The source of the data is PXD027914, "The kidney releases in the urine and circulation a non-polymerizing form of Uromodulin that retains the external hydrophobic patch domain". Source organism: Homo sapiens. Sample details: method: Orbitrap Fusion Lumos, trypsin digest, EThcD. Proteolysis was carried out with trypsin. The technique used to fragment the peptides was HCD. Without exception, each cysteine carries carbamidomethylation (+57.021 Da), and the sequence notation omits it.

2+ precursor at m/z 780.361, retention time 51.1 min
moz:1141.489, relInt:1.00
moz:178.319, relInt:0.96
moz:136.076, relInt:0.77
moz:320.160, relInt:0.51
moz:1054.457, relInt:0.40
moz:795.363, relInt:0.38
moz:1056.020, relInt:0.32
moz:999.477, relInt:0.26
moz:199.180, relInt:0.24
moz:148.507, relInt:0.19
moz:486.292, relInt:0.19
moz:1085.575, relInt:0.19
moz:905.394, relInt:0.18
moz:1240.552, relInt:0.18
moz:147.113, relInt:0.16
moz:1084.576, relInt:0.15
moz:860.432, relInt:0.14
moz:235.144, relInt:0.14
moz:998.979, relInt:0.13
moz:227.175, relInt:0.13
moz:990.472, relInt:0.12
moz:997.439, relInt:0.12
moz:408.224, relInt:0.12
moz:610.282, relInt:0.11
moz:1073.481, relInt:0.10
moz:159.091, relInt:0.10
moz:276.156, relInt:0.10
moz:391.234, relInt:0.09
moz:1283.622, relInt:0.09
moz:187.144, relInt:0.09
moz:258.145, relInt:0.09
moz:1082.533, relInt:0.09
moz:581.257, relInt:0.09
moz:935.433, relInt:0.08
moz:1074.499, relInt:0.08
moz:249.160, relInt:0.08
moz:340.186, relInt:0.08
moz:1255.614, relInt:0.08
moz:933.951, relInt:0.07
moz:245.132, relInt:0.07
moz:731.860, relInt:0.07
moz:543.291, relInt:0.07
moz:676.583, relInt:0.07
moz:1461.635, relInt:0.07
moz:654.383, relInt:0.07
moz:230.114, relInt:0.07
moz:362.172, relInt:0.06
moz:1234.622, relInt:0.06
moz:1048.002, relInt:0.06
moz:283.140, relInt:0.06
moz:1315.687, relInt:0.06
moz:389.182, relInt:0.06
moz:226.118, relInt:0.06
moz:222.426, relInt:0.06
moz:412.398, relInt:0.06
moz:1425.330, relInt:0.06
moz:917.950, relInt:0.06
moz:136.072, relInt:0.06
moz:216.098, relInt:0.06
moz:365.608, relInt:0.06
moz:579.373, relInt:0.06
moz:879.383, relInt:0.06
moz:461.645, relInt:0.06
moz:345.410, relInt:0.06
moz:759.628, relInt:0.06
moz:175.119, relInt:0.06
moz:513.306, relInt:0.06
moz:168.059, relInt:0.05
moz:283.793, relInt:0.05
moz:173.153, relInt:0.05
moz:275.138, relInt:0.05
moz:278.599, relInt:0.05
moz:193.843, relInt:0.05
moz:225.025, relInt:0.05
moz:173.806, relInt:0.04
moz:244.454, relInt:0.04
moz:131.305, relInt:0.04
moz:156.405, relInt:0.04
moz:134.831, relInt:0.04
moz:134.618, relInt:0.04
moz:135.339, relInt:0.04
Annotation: 136.076 imm(Y); 147.113 y1; 159.091 imm(W); 320.160 b3; 389.182 y7-H2O²⁺; 408.224 y3; 610.282 y5; 795.363 y7; 997.439 y8; 1054.457 y9; 1141.489 y10; 1240.552 y11
Proposed peptides: {"VGYVSGW(+15.99)GQSDNFK": "90%"}
Calculated monoisotopic mass: 1558.7052 Da | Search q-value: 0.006 | Precursor neutral mass: 1558.707 Da | Residues whose order the peaks leave open: V1-Y3, G8-Q9, S10-D11, N12-F13